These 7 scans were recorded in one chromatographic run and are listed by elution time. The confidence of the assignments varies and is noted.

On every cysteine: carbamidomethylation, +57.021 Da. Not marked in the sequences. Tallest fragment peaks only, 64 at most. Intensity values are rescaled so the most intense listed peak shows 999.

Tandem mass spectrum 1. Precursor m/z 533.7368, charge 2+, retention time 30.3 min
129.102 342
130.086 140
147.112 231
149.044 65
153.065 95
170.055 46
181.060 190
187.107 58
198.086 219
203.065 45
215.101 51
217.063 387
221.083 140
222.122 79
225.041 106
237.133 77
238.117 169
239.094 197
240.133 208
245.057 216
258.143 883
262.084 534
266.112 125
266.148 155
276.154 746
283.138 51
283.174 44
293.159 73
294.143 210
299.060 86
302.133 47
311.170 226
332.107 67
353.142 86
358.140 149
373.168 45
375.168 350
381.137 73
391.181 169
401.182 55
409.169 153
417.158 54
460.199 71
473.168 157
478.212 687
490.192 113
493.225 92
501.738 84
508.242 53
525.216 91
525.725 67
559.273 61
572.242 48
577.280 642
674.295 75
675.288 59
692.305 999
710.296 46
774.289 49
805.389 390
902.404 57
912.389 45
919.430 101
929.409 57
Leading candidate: M[Oxidation]NLDVSDEK
Confidence: 0.99
Share of listed intensity explained: 70%; Measured neutral mass: 1065.459 Da
Explained peaks:
129.102	y1-H2O
130.086	y1-NH3
147.112	y1
187.107	internal VS
198.086	b2-CH4SO
203.065	internal SD
215.101	internal DV
245.057	b2-NH3
258.143	y2-H2O
262.084	b2
276.154	y2
302.133	internal DVS
311.170	b3-CH4SO
332.107	internal SDE
358.140	b3-NH3
373.168	y3-H2O
375.168	b3
391.181	y3
417.158	internal DVSD
460.199	y4-H2O
473.168	b4-NH3
478.212	y4
490.192	b4
501.738	precursor-CH4SO^2
559.273	y5-H2O
577.280	y5
674.295	y6-H2O
692.305	y6
774.289	b7-NH3
805.389	y7
902.404	y8-NH3
919.430	y8

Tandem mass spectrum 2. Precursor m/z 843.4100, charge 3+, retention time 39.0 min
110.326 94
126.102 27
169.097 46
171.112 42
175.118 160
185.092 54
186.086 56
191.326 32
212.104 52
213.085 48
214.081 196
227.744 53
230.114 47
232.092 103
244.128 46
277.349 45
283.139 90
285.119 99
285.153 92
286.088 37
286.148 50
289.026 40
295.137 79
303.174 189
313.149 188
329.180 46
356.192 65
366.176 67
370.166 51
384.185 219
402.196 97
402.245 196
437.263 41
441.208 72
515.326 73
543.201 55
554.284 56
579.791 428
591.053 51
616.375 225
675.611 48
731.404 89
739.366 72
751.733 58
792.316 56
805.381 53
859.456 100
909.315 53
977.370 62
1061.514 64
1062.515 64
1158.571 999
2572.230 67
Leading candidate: SGSVAPAN[Deamidated]SALGQTQPSDQDTLVQR
Confidence: 0.30
Other possibilities: SGSVAPANSALGQ[Deamidated]TQPSDQDTLVQR - 0.25; SGSVAPANSALGQTQ[Deamidated]PSDQDTLVQR - 0.20; SGSVAPANSALGQTQPSDQDTLVQR with an M+1 precursor - 0.15
Measured neutral mass: 2527.208 Da
Explained peaks, assuming the first:
169.097	internal AP
171.112	internal VA
175.118	y1
185.092	internal PS
186.086	internal GQ
212.104	internal QT-H2O
214.081	b3-H2O
230.114	internal QT
232.092	b3
244.128	internal GSV
286.148	y2-NH3
303.174	y2
313.149	b4-H2O
329.180	internal SALG
384.185	b5-H2O
402.196	b5
402.245	y3
515.326	y4
543.201	internal PSDQD
579.791	y10^2
616.375	y5
731.404	y6
859.456	y7
1061.514	y9
1062.515	y9+i
1158.571	y10

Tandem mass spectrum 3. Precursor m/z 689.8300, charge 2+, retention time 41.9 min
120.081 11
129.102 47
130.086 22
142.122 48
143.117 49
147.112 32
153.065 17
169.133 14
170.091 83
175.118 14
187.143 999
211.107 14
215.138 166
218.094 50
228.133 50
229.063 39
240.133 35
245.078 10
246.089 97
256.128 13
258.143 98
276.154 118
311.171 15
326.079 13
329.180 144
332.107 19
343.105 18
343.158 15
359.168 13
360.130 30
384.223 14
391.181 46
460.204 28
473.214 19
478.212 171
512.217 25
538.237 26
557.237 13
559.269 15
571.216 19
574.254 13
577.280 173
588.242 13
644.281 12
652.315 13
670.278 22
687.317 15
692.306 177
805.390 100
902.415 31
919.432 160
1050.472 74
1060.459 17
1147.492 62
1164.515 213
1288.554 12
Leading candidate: TINMNLDVSDEK
Confidence: 0.90
Share of listed intensity explained: 84%; Measured neutral mass: 1377.645 Da
Explained peaks:
129.102	y1-H2O
130.086	y1-NH3
147.112	y1
187.143	a2
215.138	b2
218.094	internal NM-CO
228.133	internal IN
245.078	internal DE
246.089	internal NM
258.143	y2-H2O
276.154	y2
311.171	b3-H2O
329.180	b3
332.107	internal SDE
343.158	internal NLD
360.130	internal NMN
391.181	y3
460.204	y4-H2O
473.214	internal INMN
478.212	y4
557.237	b5-NH3
559.269	y5-H2O
577.280	y5
692.306	y6
805.390	y7
919.432	y8
1050.472	y9
1147.492	y10-NH3
1164.515	y10

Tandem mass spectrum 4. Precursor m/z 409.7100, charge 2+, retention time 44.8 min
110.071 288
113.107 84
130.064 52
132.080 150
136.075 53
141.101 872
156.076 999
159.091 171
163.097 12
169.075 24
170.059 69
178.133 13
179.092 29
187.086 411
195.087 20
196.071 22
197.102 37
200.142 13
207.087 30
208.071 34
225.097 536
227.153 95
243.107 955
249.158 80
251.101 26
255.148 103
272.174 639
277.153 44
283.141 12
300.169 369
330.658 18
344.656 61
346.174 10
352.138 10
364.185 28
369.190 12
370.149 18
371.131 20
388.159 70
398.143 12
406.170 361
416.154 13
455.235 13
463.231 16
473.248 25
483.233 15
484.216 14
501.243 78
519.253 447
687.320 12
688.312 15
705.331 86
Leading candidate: LWIYSH
Confidence: 0.99
Share of listed intensity explained: 69%; Measured neutral mass: 817.405 Da
Explained peaks:
110.071	immonium H
136.075	immonium Y
156.076	y1
159.091	immonium W
225.097	y2-H2O
243.107	y2
249.158	internal IY-CO
251.101	internal YS
272.174	a2
277.153	internal IY
300.169	b2
346.174	internal IYS-H2O
364.185	internal IYS
388.159	y3-H2O
406.170	y3
463.231	internal WIY
501.243	y4-H2O
519.253	y4
687.320	y5-H2O
705.331	y5

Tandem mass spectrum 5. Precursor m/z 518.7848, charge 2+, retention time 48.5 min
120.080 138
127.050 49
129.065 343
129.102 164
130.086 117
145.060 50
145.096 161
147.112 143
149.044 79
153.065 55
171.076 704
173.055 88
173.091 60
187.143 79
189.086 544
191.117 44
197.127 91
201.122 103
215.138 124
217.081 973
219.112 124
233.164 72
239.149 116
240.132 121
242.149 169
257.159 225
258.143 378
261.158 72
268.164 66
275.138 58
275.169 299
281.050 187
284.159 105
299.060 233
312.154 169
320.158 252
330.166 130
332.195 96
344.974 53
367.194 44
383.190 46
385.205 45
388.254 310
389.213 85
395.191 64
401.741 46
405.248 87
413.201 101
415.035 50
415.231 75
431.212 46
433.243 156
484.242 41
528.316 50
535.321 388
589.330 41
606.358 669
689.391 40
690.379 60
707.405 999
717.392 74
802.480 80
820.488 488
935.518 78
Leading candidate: TDLTAFLQK
Confidence: 0.99
Share of listed intensity explained: 74%; Measured neutral mass: 1035.555 Da
Explained peaks:
120.080	immonium F
129.102	y1-H2O
130.086	y1-NH3
145.096	internal TA-CO
147.112	y1
173.091	internal TA
187.143	internal LT-CO
189.086	a2
191.117	internal AF-CO
197.127	internal LT-H2O
215.138	internal LT
217.081	b2
219.112	internal AF
233.164	internal FL-CO
242.149	internal LQ
257.159	y2-H2O
258.143	y2-NH3
261.158	internal FL
268.164	y4^2
275.169	y2
312.154	b3-H2O
320.158	internal TAF
330.166	b3
332.195	internal AFL
388.254	y3
389.213	internal FLQ
401.741	y7-H2O^2
413.201	b4-H2O
431.212	b4
433.243	internal LTAF
484.242	b5-H2O
535.321	y4
589.330	y5-NH3
606.358	y5
689.391	y6-H2O
690.379	y6-NH3
707.405	y6
802.480	y7-H2O
820.488	y7
935.518	y8

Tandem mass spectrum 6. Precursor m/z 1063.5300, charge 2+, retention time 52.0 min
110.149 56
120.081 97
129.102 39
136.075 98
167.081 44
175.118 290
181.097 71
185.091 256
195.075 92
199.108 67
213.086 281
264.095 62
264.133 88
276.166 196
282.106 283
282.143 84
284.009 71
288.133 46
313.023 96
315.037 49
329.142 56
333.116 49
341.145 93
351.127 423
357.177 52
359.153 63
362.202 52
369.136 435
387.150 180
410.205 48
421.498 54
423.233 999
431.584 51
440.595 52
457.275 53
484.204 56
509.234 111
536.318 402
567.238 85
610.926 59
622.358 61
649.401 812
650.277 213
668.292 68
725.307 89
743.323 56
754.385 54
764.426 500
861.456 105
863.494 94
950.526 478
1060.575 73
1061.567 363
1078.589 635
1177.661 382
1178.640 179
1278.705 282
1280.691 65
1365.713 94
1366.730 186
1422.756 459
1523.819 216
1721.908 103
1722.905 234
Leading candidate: [Acetyl]-TSSSPTTGSTVQSVDLIFTR
Confidence: 0.99
Share of listed intensity explained: 66%; Measured neutral mass: 2125.045 Da
Explained peaks:
120.081	immonium F
167.081	internal SP-H2O
175.118	y1
181.097	internal PT-H2O
185.091	internal SP
199.108	internal PT
213.086	b2-H2O
276.166	y2
357.177	internal PTTG
359.153	internal SSSP
387.150	b4-H2O
423.233	y3
484.204	b5-H2O
536.318	y4
649.401	y5
743.323	b8-H2O
764.426	y6
861.456	y16^2
863.494	y7
950.526	y8
1060.575	y9-H2O
1061.567	y9-NH3
1078.589	y9
1177.661	y10
1278.705	y11
1422.756	y13
1523.819	y14
1721.908	y16

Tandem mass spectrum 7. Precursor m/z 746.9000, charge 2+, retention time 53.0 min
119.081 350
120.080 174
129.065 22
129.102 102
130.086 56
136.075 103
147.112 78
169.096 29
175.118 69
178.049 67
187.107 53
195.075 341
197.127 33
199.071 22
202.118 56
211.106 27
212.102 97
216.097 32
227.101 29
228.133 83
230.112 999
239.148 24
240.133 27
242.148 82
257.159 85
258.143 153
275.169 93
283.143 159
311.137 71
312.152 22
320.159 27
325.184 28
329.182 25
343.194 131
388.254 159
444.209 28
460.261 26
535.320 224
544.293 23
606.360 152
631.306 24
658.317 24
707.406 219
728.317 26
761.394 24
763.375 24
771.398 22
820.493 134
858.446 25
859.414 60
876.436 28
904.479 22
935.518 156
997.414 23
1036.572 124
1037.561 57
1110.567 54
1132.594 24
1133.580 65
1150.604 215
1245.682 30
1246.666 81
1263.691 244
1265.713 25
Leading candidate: TQLNTDLTAFLQK
Confidence: 0.99
Share of listed intensity explained: 68%; Measured neutral mass: 1491.785 Da
Explained peaks:
120.080	immonium F
129.102	y1-H2O
130.086	y1-NH3
147.112	y1
202.118	a2
212.102	b2-H2O
216.097	internal NT
228.133	internal LN
230.112	b2
242.148	internal QL
257.159	y2-H2O
258.143	y2-NH3
275.169	y2
320.159	internal TAF
325.184	b3-H2O
329.182	internal LNT
343.194	b3
388.254	y3
444.209	internal LNTD
535.320	y4
606.360	y5
707.406	y6
820.493	y7
935.518	y8
1036.572	y9
1132.594	y10-H2O
1133.580	y10-NH3
1150.604	y10
1245.682	y11-H2O
1246.666	y11-NH3
1263.691	y11

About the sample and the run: The sample was prepared from Homo sapiens. Fragmentation by HCD.